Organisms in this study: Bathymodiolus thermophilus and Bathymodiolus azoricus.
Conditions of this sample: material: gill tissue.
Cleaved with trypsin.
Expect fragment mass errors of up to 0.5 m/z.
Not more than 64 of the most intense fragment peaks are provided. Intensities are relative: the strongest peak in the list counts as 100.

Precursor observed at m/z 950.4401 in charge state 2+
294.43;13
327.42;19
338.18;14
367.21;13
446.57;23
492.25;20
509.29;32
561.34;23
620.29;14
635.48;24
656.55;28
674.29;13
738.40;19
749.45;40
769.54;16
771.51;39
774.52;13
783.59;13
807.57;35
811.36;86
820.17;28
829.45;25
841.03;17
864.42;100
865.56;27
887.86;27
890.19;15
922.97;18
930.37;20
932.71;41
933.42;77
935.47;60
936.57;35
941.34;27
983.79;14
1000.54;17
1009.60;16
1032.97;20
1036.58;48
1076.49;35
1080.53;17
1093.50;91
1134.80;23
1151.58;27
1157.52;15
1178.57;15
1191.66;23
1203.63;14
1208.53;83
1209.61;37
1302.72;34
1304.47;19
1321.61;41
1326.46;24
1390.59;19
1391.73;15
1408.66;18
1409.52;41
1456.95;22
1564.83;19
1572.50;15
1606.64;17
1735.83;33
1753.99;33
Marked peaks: 294.43 (y2), 492.25 (b5), 561.34 (b6-H2O), 635.48 (y5), 674.29 (b7-H2O), 749.45 (y6), 769.54 (y14-H2O++), 807.57 (b8), 820.17 (y15-H2O++), 864.42 (y7 or b9), 935.47 (y8), 936.57 (y8 isotope), 941.34 (precursor-H2O++), 1036.58 (y9), 1093.50 (y10), 1151.58 (b12), 1191.66 (y11-NH3), 1208.53 (y11), 1209.61 (y11 isotope), 1321.61 (y12), 1408.66 (y13), 1606.64 (b16), 1735.83 (b17-H2O), 1753.99 (b17)
Hits: {"DGATFSLDGTADNNNLFK": "almost certain"}
Matched intensity: 48%
Measured neutral mass: 1898.866 Da
Order not shown by the fragments: D1-F5, A11-D12, N14-L16